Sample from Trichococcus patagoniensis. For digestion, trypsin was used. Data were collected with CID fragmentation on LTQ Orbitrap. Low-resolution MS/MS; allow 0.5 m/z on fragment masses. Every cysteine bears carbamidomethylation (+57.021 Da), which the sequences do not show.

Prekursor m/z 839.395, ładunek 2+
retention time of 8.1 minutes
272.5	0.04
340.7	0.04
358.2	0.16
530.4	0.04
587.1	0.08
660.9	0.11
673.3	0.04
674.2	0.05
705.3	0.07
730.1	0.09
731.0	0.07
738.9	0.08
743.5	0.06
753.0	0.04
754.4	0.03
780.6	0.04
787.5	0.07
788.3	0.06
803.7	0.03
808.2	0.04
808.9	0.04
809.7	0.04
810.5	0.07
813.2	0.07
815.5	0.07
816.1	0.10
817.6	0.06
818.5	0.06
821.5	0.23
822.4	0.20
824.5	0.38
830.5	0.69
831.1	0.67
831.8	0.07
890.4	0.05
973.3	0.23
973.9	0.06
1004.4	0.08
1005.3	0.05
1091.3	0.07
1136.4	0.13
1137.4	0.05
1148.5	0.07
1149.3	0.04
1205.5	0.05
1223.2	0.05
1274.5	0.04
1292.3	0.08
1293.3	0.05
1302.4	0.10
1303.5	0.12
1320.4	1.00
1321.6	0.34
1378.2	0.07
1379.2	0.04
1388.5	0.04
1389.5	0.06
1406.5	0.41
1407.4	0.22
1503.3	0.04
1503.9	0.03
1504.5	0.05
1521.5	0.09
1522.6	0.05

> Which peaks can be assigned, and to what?
* 358.2 = b3
* 587.1 = y6
* 660.9 = y13^2
* 674.2 = y7
* 705.3 = b6
* 730.1 = y14-H2O^2 or y14-NH3^2
* 738.9 = y14^2
* 830.5 = prec-H2O^2
* 831.1 = prec-NH3^2
* 890.4 = b8
* 973.3 = y10
* 1004.4 = b9
* 1005.3 = b9 13C
* 1091.3 = b10
* 1136.4 = y11
* 1137.4 = y11 13C
* 1148.5 = b11
* 1274.5 = b13-H2O
* 1292.3 = b13
* 1293.3 = b13 13C
* 1302.4 = y13-H2O
* 1303.5 = y13-NH3
* 1320.4 = y13
* 1388.5 = b14-H2O
* 1389.5 = b14-NH3
* 1406.5 = b14
* 1407.4 = b14 13C

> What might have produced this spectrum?
SNRPSYGQNSGGSNPR
Confidence: near certain, 99%

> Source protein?
Translation initiation factor IF-2 (infB, A0A2T5IKA0), residues 180 to 195.

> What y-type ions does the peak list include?
y6, y7, y10, y11, y13 and y14.

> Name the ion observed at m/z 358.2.
m/z 358.2: b3, the first 3 residues (SNR), charge 1+.

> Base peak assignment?
Ion y13 is the peak at m/z 1320.4: the last 13 residues (PSYGQNSGGSNPR), charge 1+.